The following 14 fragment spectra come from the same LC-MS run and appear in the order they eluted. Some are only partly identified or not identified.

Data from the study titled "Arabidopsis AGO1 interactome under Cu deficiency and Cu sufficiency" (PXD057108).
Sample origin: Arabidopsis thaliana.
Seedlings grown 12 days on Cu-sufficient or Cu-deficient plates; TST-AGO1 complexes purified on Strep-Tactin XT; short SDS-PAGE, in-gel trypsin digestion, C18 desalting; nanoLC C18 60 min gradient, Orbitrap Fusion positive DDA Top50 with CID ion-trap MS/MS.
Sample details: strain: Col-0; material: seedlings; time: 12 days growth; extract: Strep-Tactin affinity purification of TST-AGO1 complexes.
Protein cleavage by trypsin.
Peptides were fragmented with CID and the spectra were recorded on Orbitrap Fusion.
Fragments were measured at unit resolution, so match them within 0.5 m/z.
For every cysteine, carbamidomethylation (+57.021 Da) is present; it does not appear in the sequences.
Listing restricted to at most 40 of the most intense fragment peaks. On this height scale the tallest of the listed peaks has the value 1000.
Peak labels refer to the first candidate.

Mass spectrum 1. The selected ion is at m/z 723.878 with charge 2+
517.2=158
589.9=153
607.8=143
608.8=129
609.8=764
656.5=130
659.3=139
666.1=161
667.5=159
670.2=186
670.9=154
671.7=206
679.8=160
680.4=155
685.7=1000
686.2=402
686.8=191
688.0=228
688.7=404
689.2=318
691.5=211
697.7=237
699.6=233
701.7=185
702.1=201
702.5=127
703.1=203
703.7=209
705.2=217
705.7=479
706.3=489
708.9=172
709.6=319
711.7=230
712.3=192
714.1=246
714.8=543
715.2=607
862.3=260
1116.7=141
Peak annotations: 609.8 y11²⁺ | 715.2 precursor-H2O²⁺ | 686.2 b6 | 862.3 y8 | 517.2 y5
Match: KTELLTDEADGVR
Confidence: confident
Next best: -
Matched intensity: 20% | Backbone bonds with an ion: 4 of 12 | Protein: Protein STRICTOSIDINE SYNTHASE-LIKE 4 (SSL4, Q9SD07) | Order taken from the database: K1-T2, E3-L5, D7-E8, A9-R13

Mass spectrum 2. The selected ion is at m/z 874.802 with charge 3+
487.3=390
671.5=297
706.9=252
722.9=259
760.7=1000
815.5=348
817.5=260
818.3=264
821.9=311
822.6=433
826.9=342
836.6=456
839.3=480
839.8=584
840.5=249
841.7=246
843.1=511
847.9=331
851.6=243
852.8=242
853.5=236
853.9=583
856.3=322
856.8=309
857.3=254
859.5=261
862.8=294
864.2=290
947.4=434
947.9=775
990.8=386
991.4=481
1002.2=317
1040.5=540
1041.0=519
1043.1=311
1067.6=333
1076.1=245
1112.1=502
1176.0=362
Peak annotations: 1040.5 y19²⁺ | 991.4 y18²⁺ | 947.4 y17²⁺ | 487.3 y4 | 1176.0 y22²⁺ | 815.5 y7 | 706.9 y13²⁺ | 1076.1 y20²⁺ | 851.6 y24³⁺
Match: ASIEAAVSPQKQPELSGNSQLPSRK
Confidence: fairly confident
Next best: -
Matched intensity: 22% | Backbone bonds with an ion: 9 of 24 | Order taken from the database: S2-I3, E4-A5, P9-Q12, P13-N18, S19-L21, P22-K25

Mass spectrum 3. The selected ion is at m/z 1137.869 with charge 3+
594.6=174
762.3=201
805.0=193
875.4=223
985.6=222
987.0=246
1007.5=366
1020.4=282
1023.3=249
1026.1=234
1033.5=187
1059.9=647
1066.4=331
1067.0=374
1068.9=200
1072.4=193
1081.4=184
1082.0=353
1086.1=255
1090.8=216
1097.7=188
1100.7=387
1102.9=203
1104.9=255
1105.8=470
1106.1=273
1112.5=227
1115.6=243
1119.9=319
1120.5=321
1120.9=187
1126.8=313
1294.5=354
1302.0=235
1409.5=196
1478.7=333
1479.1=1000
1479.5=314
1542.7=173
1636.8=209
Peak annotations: 1059.9 b19²⁺ | 1294.5 y12 | 1478.7 y27²⁺ | 1066.4 y29³⁺ | 1104.9 y20²⁺ | 875.4 y8 | 1636.8 y15 | 1102.9 b20²⁺ | 762.3 y7 | 1409.5 y13 | 1542.7 y28²⁺
Match: SQLQTANEDTDNKKSDNIDSNSMLENSLTAK
Confidence: fairly confident
Next best: -
Matched intensity: 27% | Backbone bonds with an ion: 10 of 30 | Order taken from the database: S1-Q2, T5-D11, N12-D16, N17-I18, N21-M23, E25-K31

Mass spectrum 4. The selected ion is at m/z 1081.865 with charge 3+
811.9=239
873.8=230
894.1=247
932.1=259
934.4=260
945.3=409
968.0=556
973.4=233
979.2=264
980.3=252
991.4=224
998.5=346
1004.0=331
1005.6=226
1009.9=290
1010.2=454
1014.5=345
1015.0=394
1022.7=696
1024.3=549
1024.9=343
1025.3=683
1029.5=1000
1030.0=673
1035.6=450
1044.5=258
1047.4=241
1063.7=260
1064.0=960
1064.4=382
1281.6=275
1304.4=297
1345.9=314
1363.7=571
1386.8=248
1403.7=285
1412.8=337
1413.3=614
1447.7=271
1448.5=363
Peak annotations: 1022.7 b32³⁺ | 1010.2 y31³⁺ | 1015.0 b21²⁺ | 1304.4 b27-H2O²⁺ | 1403.7 b29-NH3²⁺ or b29-H2O²⁺ | 1281.6 y26²⁺ | 1447.7 b30²⁺ | 979.2 b20²⁺ | 1386.8 y14 | 973.4 y10-H2O | 1005.6 b21-H2O²⁺ | 991.4 y10
Match: ESPAAVQTSSDVKVAENGSVAKPVTGDVVANGC
Confidence: tentative
Next best: -

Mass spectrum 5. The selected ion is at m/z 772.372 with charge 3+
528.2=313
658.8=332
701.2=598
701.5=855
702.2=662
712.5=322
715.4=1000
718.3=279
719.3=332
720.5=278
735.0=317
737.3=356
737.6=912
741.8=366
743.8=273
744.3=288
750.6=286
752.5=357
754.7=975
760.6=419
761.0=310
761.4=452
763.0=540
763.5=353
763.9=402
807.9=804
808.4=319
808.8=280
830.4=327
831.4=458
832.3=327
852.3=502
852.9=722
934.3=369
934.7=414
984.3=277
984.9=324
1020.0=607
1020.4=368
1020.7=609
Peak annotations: 701.5 y6 | 807.9 b15²⁺ | 852.9 y16²⁺ | 1020.0 y19²⁺ | 934.3 y17²⁺ | 658.8 b12²⁺ | 984.9 y18²⁺ | 744.3 b14²⁺ | 750.6 y14²⁺
Match: IYATYFGGDEKAGLQPDNEAR
Confidence: fairly confident
Next best: -
Matched intensity: 25% | Backbone bonds with an ion: 8 of 20 | Order taken from the database: I1-Y2, F6-G7, G8-A12, G13-L14, P16-R21

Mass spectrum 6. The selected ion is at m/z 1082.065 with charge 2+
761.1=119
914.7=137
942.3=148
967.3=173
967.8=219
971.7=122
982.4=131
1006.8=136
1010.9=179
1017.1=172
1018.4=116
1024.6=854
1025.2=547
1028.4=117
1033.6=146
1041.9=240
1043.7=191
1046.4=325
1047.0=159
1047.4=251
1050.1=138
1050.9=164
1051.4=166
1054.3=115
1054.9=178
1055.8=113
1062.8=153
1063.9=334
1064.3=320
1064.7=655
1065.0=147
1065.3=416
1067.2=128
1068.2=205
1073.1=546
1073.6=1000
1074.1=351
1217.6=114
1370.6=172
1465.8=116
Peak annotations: 1073.1 precursor-H2O²⁺ | 1033.6 b10 | 1217.6 y12
Match: QILSGVNYASAAAGIREETGR
Confidence: tentative
Next best: -

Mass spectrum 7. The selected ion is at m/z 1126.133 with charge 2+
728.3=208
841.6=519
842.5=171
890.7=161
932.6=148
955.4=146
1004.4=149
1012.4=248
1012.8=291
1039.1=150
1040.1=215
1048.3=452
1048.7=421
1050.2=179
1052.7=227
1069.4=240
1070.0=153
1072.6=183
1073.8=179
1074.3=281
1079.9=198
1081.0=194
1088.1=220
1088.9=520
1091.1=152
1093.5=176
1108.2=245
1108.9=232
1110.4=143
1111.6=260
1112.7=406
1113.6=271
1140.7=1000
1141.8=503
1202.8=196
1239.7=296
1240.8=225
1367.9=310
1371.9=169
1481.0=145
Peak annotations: 1140.7 y11 | 841.6 y8 | 1141.8 y11+i | 1048.3 y19²⁺ | 1367.9 y13 | 1239.7 y12 | 1111.6 b10 | 1240.8 y12+i | 1093.5 b10-H2O | 842.5 y8+i | 1039.1 b20²⁺ or y19-H2O²⁺ | 1481.0 y14
Match: GVPEQMEIKVPSDKVGVIIGR
Confidence: fairly confident
Next best: -
Matched intensity: 40% | Backbone bonds with an ion: 6 of 20 | Order taken from the database: G1-V2, P3-E7, P11-D13, K14-R21

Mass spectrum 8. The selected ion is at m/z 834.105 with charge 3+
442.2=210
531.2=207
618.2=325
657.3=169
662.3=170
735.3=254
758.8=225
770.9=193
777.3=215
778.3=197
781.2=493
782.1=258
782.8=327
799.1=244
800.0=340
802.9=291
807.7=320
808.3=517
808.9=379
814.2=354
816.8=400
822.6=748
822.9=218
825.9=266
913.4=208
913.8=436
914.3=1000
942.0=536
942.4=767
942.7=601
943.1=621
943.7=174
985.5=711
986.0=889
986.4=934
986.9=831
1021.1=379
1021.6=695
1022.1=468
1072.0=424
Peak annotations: 986.0 y18²⁺ | 942.4 y17²⁺ | 808.3 y14²⁺ | 1022.1 b20²⁺ | 913.8 y16²⁺ | 1072.0 y20²⁺ | 1021.1 y19²⁺ | 618.2 b7 | 735.3 y13²⁺ | 442.2 b5-H2O | 531.2 b6 | 657.3 b8-H2O or y18³⁺
Match: AADTTASGPLFQQRPYPSPGAVLR
Confidence: fairly confident
Next best: -
Matched intensity: 30% | Backbone bonds with an ion: 8 of 23 | Order taken from the database: A1-T4, P9-L10, Q12-G20, A21-R24

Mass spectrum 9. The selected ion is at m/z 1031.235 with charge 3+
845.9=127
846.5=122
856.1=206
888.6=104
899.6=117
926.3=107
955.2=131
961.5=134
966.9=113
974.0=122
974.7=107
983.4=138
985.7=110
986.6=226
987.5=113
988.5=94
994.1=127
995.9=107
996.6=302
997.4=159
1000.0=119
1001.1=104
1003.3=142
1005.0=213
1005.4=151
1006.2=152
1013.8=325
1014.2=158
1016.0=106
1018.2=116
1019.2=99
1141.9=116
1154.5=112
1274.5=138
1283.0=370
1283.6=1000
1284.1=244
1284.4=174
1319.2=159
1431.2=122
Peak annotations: 1283.6 y25²⁺ | 986.6 y19²⁺ | 856.1 y25³⁺ | 1319.2 y26²⁺ | 845.9 y16²⁺ | 1154.5 y11
Match: KLDVAPPSPQSPPSPPTLKLDDVNPVGLGR
Confidence: tentative
Next best: -

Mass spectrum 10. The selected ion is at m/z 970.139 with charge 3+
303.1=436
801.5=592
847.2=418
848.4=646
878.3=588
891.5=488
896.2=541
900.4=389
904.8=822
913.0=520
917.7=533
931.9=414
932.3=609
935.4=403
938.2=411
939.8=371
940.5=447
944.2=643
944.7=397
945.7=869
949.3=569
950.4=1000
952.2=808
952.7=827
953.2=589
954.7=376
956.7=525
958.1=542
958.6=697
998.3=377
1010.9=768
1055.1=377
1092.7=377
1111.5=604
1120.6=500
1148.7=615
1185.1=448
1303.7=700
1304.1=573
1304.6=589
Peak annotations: 1010.9 y19²⁺ | 1303.7 b24²⁺ | 1148.7 y10 | 801.5 y7 | 1185.1 y22²⁺ | 303.1 y2 | 998.3 b18²⁺ | 1092.7 y20²⁺
Match: FDNYGKYGLLCGSDGLPHLIVNGDQR
Confidence: fairly confident
Next best: -
Matched intensity: 19% | Backbone bonds with an ion: 7 of 25 | Order taken from the database: F1-Y4, G5-K6, G8-L16, P17-H18, I20-D24, Q25-R26

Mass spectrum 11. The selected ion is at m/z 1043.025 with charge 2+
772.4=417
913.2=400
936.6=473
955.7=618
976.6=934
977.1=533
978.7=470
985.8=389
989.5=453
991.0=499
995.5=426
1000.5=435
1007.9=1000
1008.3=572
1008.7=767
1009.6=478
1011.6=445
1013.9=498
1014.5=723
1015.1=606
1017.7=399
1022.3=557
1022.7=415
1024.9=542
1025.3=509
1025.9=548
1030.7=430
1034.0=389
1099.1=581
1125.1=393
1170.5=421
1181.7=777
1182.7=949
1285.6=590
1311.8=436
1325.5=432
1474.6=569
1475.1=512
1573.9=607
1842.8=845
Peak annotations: 1181.7 y11 | 1034.0 precursor-H2O²⁺
Match: AGEAAIVYEHGADIEALMPK
Confidence: tentative
Next best: -

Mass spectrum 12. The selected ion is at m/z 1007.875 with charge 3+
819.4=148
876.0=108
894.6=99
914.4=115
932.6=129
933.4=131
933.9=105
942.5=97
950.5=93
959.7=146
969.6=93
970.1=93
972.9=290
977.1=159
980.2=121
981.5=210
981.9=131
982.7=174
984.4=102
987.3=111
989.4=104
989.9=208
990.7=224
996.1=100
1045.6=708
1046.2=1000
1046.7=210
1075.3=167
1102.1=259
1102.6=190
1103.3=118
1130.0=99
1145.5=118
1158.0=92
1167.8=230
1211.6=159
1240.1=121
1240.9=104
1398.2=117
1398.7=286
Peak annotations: 1045.6 y19²⁺ | 1398.7 y26²⁺ | 1167.8 y21²⁺ | 1211.6 y22²⁺ | 932.6 b9 or y17²⁺ | 1240.1 y23²⁺
Match: LIDSDGSMIPELINSLELVRPSGRPQGK
Confidence: fairly confident
Next best: -
Matched intensity: 22% | Backbone bonds with an ion: 5 of 27 | Order taken from the database: D3-D5, M8-I9, P10-K28

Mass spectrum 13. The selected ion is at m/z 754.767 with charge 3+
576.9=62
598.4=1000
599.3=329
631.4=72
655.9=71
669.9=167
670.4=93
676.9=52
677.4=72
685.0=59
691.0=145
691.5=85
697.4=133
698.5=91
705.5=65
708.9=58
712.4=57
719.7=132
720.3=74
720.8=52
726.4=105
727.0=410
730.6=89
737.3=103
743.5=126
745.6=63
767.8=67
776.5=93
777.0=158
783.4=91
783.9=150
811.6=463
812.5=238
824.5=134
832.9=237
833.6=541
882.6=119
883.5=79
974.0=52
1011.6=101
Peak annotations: 598.4 y6 | 811.6 y9 | 599.3 y6+i | 812.5 y9+i | 832.9 b17²⁺ | 691.0 b13²⁺ | 697.4 y7 | 882.6 y10 | 726.4 b14²⁺ | 1011.6 y11 | 783.4 b16²⁺ | 883.5 y10+i | 655.9 y14²⁺ | 576.9 b11²⁺
Match: AEKLINAVIAEVEAGGVPALAAR
Confidence: fairly confident
Next best: -
Matched intensity: 50% | Backbone bonds with an ion: 7 of 22 | Order taken from the database: A1-I9, A10-E11, P18-R23

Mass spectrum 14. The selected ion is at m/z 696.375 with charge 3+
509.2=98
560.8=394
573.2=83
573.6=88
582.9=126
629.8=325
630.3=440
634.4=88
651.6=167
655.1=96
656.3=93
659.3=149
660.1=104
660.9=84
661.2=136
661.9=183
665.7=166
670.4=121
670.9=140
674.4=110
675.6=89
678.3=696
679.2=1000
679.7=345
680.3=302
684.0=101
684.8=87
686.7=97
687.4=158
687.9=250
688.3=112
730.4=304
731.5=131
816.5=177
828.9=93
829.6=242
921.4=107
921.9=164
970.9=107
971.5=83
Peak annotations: 679.2 b12²⁺ | 630.3 b11²⁺ | 730.4 y7 | 829.6 y8 | 731.5 y7+i | 921.4 b17²⁺ | 970.9 b18²⁺ | 509.2 b9²⁺ | 828.9 b15²⁺ | 573.6 b10²⁺
Match: CVSLSEEIVQIVGELNAVK
Confidence: tentative
Next best: -